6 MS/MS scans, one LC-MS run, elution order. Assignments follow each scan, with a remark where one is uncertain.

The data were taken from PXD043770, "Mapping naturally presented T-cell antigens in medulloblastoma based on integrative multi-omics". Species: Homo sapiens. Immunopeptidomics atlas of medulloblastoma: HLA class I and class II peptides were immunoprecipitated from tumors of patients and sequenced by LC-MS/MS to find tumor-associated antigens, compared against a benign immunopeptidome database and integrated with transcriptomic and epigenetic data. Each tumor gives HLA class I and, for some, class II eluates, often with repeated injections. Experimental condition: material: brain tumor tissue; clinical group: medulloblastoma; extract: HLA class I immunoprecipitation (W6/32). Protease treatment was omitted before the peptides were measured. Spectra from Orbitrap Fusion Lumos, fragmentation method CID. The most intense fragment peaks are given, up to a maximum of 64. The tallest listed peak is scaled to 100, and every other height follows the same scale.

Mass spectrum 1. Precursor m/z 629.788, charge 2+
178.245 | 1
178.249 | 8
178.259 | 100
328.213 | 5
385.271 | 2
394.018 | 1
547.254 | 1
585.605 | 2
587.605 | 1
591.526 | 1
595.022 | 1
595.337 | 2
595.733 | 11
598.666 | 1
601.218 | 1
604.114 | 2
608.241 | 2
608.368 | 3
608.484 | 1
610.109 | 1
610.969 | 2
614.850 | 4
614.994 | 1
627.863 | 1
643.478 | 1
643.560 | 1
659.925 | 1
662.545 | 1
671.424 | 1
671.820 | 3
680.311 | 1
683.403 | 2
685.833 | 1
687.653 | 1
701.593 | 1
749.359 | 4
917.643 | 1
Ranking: not identified

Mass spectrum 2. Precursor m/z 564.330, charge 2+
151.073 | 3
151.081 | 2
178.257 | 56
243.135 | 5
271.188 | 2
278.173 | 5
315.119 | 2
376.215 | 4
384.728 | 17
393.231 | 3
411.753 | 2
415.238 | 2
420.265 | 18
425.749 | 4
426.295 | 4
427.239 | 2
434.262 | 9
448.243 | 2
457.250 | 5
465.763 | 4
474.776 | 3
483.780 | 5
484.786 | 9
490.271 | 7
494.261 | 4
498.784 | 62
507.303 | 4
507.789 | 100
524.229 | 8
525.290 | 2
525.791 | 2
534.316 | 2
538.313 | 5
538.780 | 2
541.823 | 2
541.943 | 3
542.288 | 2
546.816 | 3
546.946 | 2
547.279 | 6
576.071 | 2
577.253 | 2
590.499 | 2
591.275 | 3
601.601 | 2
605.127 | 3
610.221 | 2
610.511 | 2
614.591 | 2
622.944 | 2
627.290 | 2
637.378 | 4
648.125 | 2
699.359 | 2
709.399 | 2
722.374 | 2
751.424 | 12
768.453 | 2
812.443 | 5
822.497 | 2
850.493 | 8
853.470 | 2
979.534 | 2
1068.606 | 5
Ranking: unassigned

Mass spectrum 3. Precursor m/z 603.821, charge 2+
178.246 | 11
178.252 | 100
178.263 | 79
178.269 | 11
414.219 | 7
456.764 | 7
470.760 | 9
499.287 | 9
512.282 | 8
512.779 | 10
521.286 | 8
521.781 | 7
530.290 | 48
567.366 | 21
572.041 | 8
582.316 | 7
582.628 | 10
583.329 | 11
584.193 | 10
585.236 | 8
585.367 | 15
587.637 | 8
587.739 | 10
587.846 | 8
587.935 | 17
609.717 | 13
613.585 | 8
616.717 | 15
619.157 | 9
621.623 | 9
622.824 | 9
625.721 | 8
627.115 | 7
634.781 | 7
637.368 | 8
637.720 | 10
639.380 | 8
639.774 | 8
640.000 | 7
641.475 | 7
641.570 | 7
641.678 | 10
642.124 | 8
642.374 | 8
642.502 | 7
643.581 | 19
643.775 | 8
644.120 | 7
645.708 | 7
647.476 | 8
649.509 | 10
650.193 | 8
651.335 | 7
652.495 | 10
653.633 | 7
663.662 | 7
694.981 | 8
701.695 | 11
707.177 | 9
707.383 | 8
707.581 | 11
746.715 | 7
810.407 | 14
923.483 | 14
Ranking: no peptide assigned

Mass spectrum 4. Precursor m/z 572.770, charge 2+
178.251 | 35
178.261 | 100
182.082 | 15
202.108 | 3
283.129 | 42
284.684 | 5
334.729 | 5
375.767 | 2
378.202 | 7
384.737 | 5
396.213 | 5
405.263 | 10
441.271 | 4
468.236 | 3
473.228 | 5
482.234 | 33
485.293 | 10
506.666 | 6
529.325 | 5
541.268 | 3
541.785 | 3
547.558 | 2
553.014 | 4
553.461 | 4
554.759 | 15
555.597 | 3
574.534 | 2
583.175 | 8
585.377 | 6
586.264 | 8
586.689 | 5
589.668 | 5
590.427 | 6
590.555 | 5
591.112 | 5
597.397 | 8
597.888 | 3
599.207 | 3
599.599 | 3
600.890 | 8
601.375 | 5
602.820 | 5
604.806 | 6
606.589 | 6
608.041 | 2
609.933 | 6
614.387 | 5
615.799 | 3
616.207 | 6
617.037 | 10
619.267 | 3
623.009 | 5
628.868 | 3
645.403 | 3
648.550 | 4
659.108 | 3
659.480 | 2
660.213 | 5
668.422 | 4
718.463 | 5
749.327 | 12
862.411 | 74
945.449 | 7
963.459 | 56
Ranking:
1. DHFSVYITY, good, 85%
Molecular formula: C55H73N11O16
Cleavages seen: 4 of 8
Species: Homo sapiens
Order not fixed by the main ion series: D1-V5
Explained peaks: 182.082 [y1], 283.129 [y2], 378.202 [y3-H2O], 396.213 [y3], 473.228 [b8-H2O 2+], 482.234 [b8 2+], 541.268 [y4-H2O], 586.264 [b5], 749.327 [b6], 862.411 [b7], 945.449 [b8-H2O], 963.459 [b8]

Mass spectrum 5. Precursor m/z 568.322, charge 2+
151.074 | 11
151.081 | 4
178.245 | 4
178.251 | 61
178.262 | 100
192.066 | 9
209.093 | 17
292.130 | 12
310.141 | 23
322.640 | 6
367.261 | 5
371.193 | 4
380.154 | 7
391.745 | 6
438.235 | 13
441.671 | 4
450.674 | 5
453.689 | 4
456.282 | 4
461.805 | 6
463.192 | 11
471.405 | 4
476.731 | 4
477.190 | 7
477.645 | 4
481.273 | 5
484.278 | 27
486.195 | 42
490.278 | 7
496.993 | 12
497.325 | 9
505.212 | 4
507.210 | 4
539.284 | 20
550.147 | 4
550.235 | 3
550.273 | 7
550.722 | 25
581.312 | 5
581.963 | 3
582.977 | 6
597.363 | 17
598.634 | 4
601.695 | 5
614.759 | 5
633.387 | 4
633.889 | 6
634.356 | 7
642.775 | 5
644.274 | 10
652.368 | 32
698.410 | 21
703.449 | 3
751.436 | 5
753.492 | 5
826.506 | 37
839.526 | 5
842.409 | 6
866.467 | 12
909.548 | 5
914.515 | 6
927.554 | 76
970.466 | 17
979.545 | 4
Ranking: no reliable match

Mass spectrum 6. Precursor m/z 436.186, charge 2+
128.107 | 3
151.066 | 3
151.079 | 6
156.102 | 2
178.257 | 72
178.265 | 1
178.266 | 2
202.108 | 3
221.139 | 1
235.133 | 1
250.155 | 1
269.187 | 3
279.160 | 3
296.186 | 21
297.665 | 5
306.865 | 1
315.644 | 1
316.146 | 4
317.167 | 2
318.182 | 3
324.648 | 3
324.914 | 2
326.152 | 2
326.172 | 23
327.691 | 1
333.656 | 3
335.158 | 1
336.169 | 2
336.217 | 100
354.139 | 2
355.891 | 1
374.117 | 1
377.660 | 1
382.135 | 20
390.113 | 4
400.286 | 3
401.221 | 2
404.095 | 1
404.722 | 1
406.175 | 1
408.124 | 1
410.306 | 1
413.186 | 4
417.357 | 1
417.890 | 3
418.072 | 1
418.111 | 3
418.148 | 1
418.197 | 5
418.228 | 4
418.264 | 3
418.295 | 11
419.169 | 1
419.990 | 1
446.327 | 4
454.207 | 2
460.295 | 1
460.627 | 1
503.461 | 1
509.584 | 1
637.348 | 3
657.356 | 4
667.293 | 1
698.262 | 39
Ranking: no reliable match